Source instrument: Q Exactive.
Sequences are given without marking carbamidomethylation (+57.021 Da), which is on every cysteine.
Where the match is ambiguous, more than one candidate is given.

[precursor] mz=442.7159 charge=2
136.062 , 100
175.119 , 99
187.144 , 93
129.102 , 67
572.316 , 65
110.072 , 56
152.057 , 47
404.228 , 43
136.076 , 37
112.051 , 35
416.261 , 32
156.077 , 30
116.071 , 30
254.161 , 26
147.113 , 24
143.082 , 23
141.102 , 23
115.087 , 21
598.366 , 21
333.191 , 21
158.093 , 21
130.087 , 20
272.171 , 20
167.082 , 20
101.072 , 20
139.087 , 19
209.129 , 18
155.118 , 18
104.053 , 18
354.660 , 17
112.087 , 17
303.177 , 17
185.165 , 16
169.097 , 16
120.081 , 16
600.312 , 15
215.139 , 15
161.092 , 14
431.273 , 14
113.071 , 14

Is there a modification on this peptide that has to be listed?
Yes (phosphorylation on S3).

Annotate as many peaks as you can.
- y1+, 175.119
- a2+, 187.144
- y6-H3PO4+, 572.316
- y4+, 404.228
- y3+, 333.191
- y1-NH3+, 158.093
- imm(R-NH3), 112.087
- b2+, 215.139

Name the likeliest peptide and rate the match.
TLS[Phospho]VAASR
Certainty: 0.99